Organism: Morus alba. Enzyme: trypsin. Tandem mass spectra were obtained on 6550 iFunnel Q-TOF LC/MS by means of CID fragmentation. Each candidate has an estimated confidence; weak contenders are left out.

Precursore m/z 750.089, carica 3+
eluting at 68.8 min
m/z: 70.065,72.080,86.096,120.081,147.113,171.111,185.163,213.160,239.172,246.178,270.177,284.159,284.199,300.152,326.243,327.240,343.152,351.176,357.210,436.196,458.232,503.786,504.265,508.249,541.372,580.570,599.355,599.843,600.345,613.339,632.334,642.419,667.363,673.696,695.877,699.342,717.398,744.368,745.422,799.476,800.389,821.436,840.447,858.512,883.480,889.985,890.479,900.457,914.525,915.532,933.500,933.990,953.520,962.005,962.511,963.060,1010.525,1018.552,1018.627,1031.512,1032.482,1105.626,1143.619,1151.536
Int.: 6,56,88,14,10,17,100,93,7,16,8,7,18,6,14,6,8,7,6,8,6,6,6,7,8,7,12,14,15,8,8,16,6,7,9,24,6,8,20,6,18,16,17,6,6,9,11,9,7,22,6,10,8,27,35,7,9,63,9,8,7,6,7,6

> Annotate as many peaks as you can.
147.113 y1 +K; 246.178 y2 +V; 642.419 y6; 745.422 y7 +C; 858.512 y8 +L; 915.532 y9 +G; 1143.619 y11 +NN; 840.447 y16(2+); 889.985 y17(2+) +V; 933.500 y18(2+) +S; 962.005 y19(2+) +G; 1018.552 y20(2+) +L; 213.160 b2 +VI; 326.243 b3 +L; 503.786 b10(2+); 1105.626 b11 +V; 667.363 b13(2+) +NN; 695.877 b14(2+) +G; 327.240 y3-H2O; 613.339 y12-NH3(2+); 890.479 b9-NH3; 185.163 a2; 171.111 int LG; 284.199 int ILG; 351.176 int NHV; 70.065 P immonium; 72.080 V immonium; 86.096 L/I immonium; 962.511 y19(2+) M+1

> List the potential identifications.
VILGSVSNHVVNNGLCPVTVVK
Confidence: firm, 99%
Not ruled out: nothing close

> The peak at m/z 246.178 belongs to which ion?
Identity of m/z 246.178: y2 - the last 2 residues (VK), charge 1+.

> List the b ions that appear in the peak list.
b2, b3, b10, b11, b13 and b14.

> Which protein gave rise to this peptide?
MaUSP1-like protein (A0A9E8MGS8), residues 136 to 157; number of other genes with the same peptide: 1.